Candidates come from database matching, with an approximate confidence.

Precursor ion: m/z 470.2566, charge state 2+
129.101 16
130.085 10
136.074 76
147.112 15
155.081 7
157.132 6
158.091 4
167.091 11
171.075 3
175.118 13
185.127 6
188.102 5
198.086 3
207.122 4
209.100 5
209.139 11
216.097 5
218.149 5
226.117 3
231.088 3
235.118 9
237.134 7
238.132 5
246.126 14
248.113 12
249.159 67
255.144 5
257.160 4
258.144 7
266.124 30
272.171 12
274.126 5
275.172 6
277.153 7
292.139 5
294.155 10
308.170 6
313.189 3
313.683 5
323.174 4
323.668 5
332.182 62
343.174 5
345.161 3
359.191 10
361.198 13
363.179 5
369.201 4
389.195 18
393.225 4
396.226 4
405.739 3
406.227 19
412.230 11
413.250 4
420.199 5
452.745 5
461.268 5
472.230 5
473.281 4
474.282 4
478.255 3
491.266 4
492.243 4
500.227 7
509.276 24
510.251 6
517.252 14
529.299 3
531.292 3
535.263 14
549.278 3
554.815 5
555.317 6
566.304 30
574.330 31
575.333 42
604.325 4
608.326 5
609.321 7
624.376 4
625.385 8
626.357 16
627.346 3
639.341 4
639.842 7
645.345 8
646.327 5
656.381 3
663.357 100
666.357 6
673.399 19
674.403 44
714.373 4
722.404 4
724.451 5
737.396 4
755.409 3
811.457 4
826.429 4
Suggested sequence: YLPGPHQK
How sure: very high, 99%
Mods: none; Molecular formula: C44H66N12O11; Monoisotopic mass: 938.4974 Da; Precursor error: +1.3 ppm; Bond coverage: 6 of 7; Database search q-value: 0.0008; Precursor neutral mass: 938.499 Da; Order not shown by the fragments: Y1-L2
Identified fragments: 129.101 (y1-H2O); 130.085 (y1-NH3); 136.074 (immonium Y); 147.112 (y1); 249.159 (a2); 255.144 (y4 2+); 257.160 (y2-H2O); 258.144 (y2-NH3); 275.172 (y2); 277.153 (b2); 292.139 (internal GPH); 323.668 (y6-NH3 2+); 332.182 (y6 2+); 363.179 (internal PHQ); 389.195 (internal PGPH); 412.230 (y3); 420.199 (internal GPHQ); 517.252 (internal PGPHQ); 549.278 (y5-NH3); 566.304 (y5); 646.327 (y6-NH3); 663.357 (y6)

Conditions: Taxon: Mus musculus. Recorded for this sample: material: liver; extract: carbamyl-lysine peptide immunoenrichment. Protease used: trypsin. Instrument: Orbitrap Fusion Lumos, HCD.